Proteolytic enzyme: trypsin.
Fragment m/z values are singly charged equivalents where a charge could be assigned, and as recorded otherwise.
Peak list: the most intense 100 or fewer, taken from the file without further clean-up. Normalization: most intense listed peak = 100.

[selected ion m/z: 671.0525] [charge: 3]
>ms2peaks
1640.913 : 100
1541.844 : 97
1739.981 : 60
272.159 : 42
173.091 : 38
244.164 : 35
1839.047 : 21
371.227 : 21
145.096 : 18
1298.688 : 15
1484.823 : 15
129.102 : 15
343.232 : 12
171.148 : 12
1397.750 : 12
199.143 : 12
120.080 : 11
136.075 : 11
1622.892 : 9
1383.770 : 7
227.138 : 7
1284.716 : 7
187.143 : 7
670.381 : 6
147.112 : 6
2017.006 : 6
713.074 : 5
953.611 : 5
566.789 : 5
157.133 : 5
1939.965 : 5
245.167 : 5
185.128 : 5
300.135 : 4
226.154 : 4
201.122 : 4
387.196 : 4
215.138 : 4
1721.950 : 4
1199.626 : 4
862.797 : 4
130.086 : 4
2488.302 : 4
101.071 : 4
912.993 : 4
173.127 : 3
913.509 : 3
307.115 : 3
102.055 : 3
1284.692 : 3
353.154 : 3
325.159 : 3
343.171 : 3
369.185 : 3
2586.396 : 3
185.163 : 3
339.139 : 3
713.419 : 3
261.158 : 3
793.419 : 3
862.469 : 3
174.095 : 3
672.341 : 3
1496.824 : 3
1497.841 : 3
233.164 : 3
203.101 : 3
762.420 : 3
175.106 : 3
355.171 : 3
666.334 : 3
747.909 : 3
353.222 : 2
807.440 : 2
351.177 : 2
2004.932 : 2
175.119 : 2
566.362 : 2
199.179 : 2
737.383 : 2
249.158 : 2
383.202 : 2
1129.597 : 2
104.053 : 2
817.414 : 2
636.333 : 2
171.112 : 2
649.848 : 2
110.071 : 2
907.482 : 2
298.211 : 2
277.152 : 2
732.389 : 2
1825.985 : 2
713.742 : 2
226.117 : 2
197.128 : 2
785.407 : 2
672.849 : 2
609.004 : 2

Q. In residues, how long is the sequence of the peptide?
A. Residues: 19.

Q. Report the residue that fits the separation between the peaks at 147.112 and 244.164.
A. For a gap of 97.052, the match is proline (P), with residue mass 97.053.

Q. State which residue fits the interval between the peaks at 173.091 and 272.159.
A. Subtraction gives 99.068, which matches the residue mass of valine (V) (99.068).

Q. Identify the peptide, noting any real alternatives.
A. TAVVVGTVTDDVRILEVPK (99%)

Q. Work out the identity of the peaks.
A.
* 1640.913 = y15
* 1541.844 = y14
* 1739.981 = y16
* 272.159 = b3
* 173.091 = b2
* 244.164 = y2
* 1839.047 = y17
* 371.227 = b4
* 145.096 = a2
* 1484.823 = y13
* 129.102 = y1-H2O
* 343.232 = y3
* 171.148 = VV-CO internal
* 199.143 = VV internal
* 1622.892 = y15-H2O
* 1383.770 = y12
* 227.138 = y2-NH3
* 1284.716 = y11
* 147.112 = y1
* 953.611 = y8
* 245.167 = y2 iso1
* 226.154 = y2-H2O
* 201.122 = TV internal
* 130.086 = y1-NH3
* 173.127 = TV-CO internal
* 102.055 = imm(E)
* 174.095 = b2 iso1
* 762.420 = y14-H2O^2
* 171.112 = AV internal
* 298.211 = VVV internal
* 197.128 = VP internal